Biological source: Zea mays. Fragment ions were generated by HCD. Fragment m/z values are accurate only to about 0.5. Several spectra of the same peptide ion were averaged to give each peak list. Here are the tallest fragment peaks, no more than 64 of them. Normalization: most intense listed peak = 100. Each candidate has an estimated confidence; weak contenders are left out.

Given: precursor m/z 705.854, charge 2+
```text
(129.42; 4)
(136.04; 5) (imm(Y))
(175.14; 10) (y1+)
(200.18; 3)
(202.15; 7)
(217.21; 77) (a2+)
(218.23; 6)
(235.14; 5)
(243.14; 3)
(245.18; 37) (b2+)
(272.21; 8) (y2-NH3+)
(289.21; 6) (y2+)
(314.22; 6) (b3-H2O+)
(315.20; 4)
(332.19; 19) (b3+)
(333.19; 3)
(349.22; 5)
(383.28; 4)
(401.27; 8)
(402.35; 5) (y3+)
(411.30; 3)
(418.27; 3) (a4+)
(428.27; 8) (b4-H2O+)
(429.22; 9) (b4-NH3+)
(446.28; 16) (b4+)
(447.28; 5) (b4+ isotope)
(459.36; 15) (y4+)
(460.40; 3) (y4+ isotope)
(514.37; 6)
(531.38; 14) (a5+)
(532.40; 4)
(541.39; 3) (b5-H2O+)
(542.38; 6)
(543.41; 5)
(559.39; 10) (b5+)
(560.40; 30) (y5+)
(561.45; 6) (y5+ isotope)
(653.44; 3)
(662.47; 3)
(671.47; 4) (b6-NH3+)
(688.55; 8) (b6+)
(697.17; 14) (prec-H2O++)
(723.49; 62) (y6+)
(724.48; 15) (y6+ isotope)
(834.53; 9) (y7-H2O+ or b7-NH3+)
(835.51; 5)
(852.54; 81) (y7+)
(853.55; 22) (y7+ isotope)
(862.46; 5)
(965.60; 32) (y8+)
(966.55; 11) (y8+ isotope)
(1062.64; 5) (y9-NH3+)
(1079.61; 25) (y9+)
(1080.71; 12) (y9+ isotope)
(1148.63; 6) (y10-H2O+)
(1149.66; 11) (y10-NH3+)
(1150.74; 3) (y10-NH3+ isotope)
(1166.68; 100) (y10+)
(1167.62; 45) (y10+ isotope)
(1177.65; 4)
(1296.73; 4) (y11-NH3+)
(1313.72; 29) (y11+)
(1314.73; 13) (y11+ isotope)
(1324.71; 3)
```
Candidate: PFSNLEYTGINR
Probability correct: 0.99
Mods: none
Bonds covered: 11 of 11
Residues whose order the peaks leave open: none